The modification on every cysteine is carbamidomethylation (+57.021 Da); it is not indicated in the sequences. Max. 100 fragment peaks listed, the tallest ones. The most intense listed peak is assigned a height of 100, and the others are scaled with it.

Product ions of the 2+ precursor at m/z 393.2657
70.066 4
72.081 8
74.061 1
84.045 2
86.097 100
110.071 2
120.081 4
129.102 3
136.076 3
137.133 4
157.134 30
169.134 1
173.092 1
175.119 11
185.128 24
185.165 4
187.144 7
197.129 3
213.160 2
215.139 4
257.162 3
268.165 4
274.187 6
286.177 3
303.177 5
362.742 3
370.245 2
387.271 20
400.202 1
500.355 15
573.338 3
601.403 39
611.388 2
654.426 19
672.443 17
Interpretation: IATLIVR
Confidence: good, 95%
Could also be: LATLLVR [speculative, 5%]
The sequence fits with Ile and with Leu.
PTMs: none; Monoisotopic mass: 784.5171 Da; Precursor mass error: -0.3 ppm; Share of listed intensity explained: 90%; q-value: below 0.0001; Measured neutral mass: 784.517 Da; Stretches of unproven order: none
Interpreted peaks, taking the likeliest candidate: [(72.081, "imm V"), (74.061, "imm T"), (86.097, "imm L/I"), (157.134, "a2"), (173.092, "internal AT"), (175.119, "y1"), (185.128, "b2"), (185.165, "internal IV-CO"), (187.144, "internal TL-CO"), (197.129, "internal TL-H2O"), (213.160, "internal IV"), (215.139, "internal TL"), (257.162, "y2-NH3"), (268.165, "b3-H2O"), (274.187, "y2"), (286.177, "b3"), (370.245, "y3-NH3"), (387.271, "y3"), (500.355, "y4"), (601.403, "y5"), (654.426, "y6-H2O"), (672.443, "y6")]

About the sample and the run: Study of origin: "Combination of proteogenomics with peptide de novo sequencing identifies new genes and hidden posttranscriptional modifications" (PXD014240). Species of origin: Sordaria macrospora. Experimental condition: strain: R19027 (wild type); genotype: wild type; genome: PRJNA391581; material: mycelium; time: 7 days; medium: BMM liquid medium; method: trypsin digestion, pH 8. The proteins had been digested by trypsin.